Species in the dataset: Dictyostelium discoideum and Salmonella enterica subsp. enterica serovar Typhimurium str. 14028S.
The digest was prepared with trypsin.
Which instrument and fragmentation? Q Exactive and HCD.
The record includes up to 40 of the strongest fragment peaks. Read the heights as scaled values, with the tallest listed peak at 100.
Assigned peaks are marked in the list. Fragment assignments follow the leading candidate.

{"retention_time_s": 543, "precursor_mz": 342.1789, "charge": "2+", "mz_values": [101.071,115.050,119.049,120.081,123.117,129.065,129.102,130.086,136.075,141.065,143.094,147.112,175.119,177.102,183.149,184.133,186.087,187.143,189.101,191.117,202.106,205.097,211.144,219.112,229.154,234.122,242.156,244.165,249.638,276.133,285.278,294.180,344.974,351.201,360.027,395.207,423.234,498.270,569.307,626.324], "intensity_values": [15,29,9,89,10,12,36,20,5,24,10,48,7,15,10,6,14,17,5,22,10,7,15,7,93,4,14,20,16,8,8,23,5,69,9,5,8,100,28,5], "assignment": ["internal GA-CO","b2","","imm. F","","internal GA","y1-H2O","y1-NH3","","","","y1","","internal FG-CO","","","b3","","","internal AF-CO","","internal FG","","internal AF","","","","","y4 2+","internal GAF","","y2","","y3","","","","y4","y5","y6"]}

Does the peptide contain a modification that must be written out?
None.

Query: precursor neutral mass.
682.343 Da, found by subtracting 1.00728 from the m/z and multiplying the difference by 2.

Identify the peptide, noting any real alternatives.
{"GGAFGFK": 0.99}

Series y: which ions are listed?
y1, y2, y3, y4, y5 and y6.

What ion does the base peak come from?
That peak, m/z 498.270, is y4: the last 4 residues (FGFK), charge 1+.